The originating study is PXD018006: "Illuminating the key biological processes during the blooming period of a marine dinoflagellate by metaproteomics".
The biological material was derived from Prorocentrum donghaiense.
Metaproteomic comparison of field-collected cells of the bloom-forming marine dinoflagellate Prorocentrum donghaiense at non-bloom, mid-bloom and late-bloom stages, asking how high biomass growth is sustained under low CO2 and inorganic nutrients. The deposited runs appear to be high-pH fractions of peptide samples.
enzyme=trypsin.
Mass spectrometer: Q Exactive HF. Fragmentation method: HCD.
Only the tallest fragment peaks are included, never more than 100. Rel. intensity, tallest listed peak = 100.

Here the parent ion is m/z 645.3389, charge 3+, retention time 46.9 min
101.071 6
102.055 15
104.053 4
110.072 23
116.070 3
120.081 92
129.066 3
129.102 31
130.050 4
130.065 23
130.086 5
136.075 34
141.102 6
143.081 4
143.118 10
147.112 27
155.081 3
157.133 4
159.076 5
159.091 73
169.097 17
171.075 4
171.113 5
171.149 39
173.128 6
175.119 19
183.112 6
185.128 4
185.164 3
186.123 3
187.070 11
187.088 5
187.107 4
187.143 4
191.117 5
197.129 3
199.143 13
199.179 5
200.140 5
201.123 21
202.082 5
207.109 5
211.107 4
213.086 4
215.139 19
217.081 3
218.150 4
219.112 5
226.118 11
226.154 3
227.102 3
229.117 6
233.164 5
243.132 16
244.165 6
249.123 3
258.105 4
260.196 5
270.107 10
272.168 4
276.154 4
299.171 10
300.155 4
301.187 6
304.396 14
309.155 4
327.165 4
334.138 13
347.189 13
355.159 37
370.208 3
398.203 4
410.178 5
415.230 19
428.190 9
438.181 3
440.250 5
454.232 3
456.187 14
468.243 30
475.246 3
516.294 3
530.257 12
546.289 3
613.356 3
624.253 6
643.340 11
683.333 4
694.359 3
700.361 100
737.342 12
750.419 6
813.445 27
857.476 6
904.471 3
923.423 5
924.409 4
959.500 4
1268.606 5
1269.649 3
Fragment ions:
- 129.102: y1-18
- 130.086: y1-17
- 147.112: y1
- 159.091: W immonium
- 171.149: a2
- 199.143: b2
- 226.154: y2-18
- 244.165: y2
- 270.107: internal PDG
- 300.155: internal DAI
- 301.187: y3
- 355.159: internal PADA
- 398.203: y4-17
- 415.230: y4
- 456.187: internal PDGW
- 468.243: internal PADAI
- 530.257: y5
- 643.340: y6
- 683.333: y7-17
- 700.361: y7
- 813.445: y8
Possible sequences:
1. VVPADAIPDGWLGLDNGPK (99%)
Molecular formula: C88H136N22O27 | Monoisotopic mass: 1932.9945 Da | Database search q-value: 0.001 | Measured neutral mass: 1932.995 Da | Order taken from the database: P3-W11